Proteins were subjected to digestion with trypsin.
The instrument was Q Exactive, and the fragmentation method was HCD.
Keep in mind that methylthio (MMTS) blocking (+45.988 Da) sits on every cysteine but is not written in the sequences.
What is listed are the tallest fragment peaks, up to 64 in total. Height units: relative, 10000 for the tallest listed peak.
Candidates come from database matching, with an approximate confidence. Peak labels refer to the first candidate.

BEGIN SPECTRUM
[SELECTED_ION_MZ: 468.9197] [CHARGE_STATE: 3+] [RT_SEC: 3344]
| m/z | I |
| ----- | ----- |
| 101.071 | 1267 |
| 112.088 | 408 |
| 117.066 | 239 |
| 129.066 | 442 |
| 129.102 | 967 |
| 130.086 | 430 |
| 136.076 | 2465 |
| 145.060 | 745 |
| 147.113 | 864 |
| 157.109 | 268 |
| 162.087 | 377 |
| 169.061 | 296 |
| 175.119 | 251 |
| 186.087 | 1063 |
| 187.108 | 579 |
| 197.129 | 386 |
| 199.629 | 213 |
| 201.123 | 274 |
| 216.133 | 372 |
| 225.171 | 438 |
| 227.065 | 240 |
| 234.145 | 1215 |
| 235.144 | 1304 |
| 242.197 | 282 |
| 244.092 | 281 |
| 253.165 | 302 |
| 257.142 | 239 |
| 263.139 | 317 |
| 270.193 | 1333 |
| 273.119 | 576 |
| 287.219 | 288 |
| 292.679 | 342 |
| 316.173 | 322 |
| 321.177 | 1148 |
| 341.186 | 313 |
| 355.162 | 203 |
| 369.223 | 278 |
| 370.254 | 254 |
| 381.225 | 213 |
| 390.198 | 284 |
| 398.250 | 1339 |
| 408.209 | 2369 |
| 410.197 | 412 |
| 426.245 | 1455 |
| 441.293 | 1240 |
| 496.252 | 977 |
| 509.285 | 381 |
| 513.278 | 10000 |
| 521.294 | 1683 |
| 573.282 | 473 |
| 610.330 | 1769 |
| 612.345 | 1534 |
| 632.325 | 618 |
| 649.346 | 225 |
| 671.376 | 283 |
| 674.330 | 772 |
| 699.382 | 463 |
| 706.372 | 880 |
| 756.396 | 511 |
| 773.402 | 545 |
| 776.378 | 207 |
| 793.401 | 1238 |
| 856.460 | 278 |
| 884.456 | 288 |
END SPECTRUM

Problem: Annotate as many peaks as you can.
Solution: y1 (147.113); y2 (234.145); y3 (321.177); y4 (408.209); y5 (521.294); y6 (649.346); y7 (706.372); y8 (793.401); b2 (270.193); b3 (398.250); b3 2+ (199.629); b4 (513.278); b4 2+ (257.142); b5 (612.345); b6 (699.382); b7 (756.396); b8 (884.456); y1-H2O (129.102); y1-NH3 (130.086); y2-H2O (216.133); y4-H2O (390.198); y6-NH3 (632.325); y6-H2O 2+ (316.173); y8-NH3 (776.378); b2-NH3 (253.165); b3-NH3 (381.225); b4-NH3 (496.252); b6-H2O 2+ (341.186); a2 (242.197); a3 (370.254); a8 (856.460); int(SG-CO) (117.066); int(SG) (145.060); int(GQ) (186.087); int(VS) (187.108); int(LS) (201.123); int(QD) (244.092); int(SGQ) (273.119); imm(Q) (101.071); imm(R-NH3) (112.088)

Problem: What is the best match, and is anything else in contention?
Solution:
* RLQDVSGQLSSSK, probability 0.99

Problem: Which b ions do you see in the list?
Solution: b2, b3, b4, b5, b6, b7 and b8.

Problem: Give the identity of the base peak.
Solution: You are looking at b4 at m/z 513.278, which corresponds to the first 4 residues (RLQD), charge 1+.